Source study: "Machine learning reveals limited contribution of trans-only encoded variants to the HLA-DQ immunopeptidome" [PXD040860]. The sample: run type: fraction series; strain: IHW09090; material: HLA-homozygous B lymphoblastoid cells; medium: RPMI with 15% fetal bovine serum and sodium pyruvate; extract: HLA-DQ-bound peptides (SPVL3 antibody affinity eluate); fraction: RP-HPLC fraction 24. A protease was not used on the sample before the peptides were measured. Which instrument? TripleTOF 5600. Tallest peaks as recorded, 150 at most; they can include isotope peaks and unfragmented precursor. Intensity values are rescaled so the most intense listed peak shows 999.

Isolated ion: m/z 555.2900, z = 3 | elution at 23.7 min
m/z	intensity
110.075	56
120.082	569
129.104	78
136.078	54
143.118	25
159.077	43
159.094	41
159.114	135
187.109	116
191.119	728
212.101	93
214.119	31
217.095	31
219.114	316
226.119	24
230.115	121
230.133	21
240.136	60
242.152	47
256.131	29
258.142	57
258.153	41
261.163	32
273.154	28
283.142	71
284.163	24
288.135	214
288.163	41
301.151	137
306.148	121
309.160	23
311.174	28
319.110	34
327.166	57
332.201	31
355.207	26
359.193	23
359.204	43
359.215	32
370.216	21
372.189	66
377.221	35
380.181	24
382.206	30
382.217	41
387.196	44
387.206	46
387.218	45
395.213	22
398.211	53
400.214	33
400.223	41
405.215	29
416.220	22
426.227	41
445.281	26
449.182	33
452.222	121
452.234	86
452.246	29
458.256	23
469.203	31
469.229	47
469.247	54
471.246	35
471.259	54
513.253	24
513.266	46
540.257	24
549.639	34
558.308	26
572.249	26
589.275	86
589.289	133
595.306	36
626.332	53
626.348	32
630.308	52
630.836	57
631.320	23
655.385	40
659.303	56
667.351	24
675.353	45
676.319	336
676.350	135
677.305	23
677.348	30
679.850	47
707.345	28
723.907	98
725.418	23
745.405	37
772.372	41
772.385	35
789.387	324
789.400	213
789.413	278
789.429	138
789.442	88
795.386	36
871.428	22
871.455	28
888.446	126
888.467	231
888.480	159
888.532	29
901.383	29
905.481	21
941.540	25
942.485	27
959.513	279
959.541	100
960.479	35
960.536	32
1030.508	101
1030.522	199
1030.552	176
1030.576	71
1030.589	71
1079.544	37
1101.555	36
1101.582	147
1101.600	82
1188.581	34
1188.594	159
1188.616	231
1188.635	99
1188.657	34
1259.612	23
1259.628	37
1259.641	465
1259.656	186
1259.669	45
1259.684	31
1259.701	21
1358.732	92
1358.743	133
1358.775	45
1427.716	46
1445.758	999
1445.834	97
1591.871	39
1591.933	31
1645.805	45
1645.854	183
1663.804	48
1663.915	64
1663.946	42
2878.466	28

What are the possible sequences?
AFSVASAAAVLSHNRY, probability 0.99

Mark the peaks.
y3 452.222 | y4 589.289 | y5 676.319 | y6 789.400 | y6^2 395.213 | y7 888.467 | y8 959.513 | y9 1030.552 | y10 1101.582 | y11 1188.616 | y12 1259.656 | y13 1358.732 | y14 1445.758 | b2 219.114 | b3 306.148 | b4 405.215 | y5-17 659.303 | y6-17 772.372 | y7-17 871.455 | y8-17 942.485 | y8-18^2 471.246 | y14-18 1427.716 | b3-18 288.135 | b4-18 387.206 | a2 191.119 | a4 377.221 | internal-AS 159.077 | internal-SV-28 159.114 | internal-SV 187.109 | internal-AAA 214.119 | internal-ASA 230.115 | internal-AAV 242.152 | internal-ASAA 301.151 | Imm-F 120.082 | Imm-Y 136.078

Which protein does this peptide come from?
Dolichyl-diphosphooligosaccharide--protein glycosyltransferase subunit 2 (RPN2, P04844), residues 252 to 267.